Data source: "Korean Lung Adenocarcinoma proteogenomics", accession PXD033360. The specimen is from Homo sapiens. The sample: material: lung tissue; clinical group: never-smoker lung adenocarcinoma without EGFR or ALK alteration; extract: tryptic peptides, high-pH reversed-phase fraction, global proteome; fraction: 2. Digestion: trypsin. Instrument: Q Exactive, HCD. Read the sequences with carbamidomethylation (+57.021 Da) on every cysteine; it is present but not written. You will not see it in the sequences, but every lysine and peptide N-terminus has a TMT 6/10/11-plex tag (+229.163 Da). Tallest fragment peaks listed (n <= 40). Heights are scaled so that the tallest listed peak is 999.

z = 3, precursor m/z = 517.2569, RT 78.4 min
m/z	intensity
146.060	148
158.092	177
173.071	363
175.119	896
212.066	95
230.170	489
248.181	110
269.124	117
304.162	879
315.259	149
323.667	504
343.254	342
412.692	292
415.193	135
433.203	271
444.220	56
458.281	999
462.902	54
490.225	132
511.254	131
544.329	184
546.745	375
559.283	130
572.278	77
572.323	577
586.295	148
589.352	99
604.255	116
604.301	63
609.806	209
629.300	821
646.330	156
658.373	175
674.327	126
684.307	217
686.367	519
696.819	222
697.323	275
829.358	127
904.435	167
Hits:
1. LDNNW[Dioxidation]GREER	0.90
Mods: dioxidation on W5; Formula: C61[13C]4H101N20[15N]O23; Precursor mass error: +0.3 ppm; Share of listed intensity explained: 74%; Cleavages seen: 8 of 9; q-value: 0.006
Annotation: b2 458.281 | y1 175.119 | y2 304.162 | y5-NH3 629.300 | b3 572.323 | b4 686.367 | y5++ 323.667 | intact tag 230.170 | y8++ 546.745 | b1 343.254 | y3 433.203 | a3 544.329 | y1-NH3 158.092 | a4 658.373 | b5 904.435 | y5 646.330 | a1 315.259 | y3-H2O 415.193 | parent-H2O+++ 511.254 | b7++ 559.283 | y9++ 604.255 | y4-NH3 572.278